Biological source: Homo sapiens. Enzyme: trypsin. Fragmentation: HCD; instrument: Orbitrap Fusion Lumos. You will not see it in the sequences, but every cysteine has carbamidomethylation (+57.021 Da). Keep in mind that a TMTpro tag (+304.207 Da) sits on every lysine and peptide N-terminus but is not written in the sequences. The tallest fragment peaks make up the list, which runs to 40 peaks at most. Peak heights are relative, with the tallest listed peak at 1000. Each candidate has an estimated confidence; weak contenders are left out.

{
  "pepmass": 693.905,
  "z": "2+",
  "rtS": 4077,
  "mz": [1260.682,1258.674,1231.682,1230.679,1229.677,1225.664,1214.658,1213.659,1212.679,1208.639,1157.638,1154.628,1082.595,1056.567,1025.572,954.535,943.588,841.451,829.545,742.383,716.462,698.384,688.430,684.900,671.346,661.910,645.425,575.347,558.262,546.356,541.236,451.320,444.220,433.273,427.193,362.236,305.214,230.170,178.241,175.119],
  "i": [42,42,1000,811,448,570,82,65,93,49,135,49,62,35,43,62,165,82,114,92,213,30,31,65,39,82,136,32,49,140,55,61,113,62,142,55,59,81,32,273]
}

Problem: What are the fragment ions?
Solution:
175.12,y1
444.22,y4
558.26,y5
671.35,y6
742.38,y7
841.45,y8
954.54,y9
1025.57,y10
362.24,b1
433.27,b2
546.36,b3
645.43,b4
716.46,b5
829.55,b6
943.59,b7
1212.68,b10
427.19,y4-NH3
541.24,y5-NH3
684.90,precursor-H2O^2+
305.21,cleaved tag

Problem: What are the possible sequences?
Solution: GALVAINPGDR (confidence 0.99)

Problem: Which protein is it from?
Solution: Thiopurine S-methyltransferase (TPMT, P51580), residues 153 to 163.